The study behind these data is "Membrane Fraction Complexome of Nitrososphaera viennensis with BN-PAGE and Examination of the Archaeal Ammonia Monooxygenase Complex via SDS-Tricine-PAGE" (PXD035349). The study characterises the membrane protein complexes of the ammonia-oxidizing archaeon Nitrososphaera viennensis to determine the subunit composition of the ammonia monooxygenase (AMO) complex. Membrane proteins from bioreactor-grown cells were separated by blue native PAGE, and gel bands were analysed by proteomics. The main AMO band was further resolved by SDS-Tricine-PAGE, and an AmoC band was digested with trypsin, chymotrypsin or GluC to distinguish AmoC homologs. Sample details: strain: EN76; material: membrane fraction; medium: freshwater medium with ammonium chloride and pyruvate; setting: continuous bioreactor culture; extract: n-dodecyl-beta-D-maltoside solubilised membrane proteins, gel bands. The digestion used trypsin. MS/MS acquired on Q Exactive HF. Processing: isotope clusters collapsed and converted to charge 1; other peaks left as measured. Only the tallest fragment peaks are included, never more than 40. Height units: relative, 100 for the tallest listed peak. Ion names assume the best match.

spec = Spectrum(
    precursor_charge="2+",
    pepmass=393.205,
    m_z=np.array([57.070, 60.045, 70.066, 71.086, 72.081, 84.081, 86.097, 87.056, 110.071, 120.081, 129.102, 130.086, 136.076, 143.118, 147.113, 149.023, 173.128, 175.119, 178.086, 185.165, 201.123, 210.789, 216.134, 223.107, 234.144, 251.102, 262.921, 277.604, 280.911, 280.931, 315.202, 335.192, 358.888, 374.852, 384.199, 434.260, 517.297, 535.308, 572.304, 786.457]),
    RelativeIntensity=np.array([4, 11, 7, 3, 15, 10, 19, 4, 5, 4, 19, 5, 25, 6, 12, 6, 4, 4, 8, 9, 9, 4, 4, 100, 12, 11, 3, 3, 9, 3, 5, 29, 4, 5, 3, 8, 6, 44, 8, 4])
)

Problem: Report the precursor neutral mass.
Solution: The neutral mass is 784.395 Da, from (m/z − 1.00728) × 2.

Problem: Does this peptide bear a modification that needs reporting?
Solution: None to report.

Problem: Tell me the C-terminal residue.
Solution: K = lysine.

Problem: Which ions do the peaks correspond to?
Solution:
147.113 → y1 +K
234.144 → y2 +S
335.192 → y3 +T
434.260 → y4 +V
535.308 → y5 +T
251.102 → b2 +SY
129.102 → y1-H2O
130.086 → y1-NH3
216.134 → y2-H2O
517.297 → y5-H2O
60.045 → a1
223.107 → a2
384.199 → p-H2O^2
173.128 → TV-CO internal
201.123 → TV internal
72.081 → V immonium
84.081 → K-NH3 immonium
136.076 → Y immonium

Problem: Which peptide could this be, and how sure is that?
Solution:
1. SYTVTSK (prob. 0.99)

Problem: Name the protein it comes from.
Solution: Putative Copper binding protein, plastocyanin/azurin family (NVIE_014370, A0A060HJH3), residues 155 to 161.

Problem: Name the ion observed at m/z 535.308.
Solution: The peak at m/z 535.308 is the ion y5, which here means the last 5 residues (TVTSK), charge 1+.

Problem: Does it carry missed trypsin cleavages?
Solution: There are none.